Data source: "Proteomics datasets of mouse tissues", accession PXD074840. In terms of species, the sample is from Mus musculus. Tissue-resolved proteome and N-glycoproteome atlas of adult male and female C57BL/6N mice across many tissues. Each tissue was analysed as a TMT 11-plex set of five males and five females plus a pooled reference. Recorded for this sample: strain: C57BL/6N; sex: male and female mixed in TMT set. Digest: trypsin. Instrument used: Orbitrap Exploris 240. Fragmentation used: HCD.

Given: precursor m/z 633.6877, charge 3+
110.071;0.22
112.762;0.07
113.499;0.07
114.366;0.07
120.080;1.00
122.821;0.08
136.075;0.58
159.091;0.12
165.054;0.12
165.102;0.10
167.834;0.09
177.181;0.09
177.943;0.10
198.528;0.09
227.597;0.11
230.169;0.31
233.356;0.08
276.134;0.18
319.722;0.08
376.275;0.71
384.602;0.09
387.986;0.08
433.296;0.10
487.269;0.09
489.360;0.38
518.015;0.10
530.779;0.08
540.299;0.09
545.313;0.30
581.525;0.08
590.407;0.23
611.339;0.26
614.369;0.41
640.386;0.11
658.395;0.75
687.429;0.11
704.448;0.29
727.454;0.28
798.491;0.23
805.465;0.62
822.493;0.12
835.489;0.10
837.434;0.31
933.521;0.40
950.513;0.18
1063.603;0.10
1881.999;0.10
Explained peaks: y1 376.275, y2 489.360, y3 590.407, y4 704.448, y5 835.489, b3 545.313, b4 658.395, b5 805.465, b6 933.521, y4-NH3 687.429, b4-H2O 640.386, internal FQ 276.134, Imm-F 120.080, tag ion 230.169
Proposed peptide: [TMT6plex]-VDTIFQMMNTLK[TMT6plex] (confidence 0.99)
Molecular formula: C79[13C]8H145N17[15N]2O23S2
Theoretical neutral mass: 1898.0411 Da
Bonds covered: 9 of 11
From protein: Caspase-1 (Casp1, P29452)
Protein positions: 257-268